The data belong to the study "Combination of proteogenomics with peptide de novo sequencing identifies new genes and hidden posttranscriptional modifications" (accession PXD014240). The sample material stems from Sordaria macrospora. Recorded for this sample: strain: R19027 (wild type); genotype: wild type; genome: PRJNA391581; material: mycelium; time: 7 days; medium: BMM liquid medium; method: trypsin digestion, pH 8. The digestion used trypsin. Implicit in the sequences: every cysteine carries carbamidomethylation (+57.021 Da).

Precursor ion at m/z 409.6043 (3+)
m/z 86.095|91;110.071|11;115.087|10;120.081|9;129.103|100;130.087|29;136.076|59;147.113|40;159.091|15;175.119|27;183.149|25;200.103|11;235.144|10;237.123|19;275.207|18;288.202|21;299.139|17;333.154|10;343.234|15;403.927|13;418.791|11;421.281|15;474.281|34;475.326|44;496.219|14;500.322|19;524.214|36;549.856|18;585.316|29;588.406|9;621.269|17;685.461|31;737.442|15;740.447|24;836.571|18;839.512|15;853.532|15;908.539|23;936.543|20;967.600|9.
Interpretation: KVYPRPLLIK
Confidence in the match: secure
Runners-up: none found
Modifications: none; Formula: C60H103N15O12; Intensity explained: 42%; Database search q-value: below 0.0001; Protein: Uncharacterized protein (SMACR_03336, A0A8S8ZG01); Position in protein: 1050-1059; Organism: Sordaria macrospora; Precursor neutral mass: 1225.791 Da
Peak assignments: y1-H2O at 129.103; L/I immonium at 86.095; Y immonium at 136.076; y1 at 147.113; y1-NH3 at 130.087; y8^2+ at 500.322; y9^2+ at 549.856; y7 at 836.571; precursor-NH3^3+ at 403.927; y7^2+ at 418.791; b8 at 967.600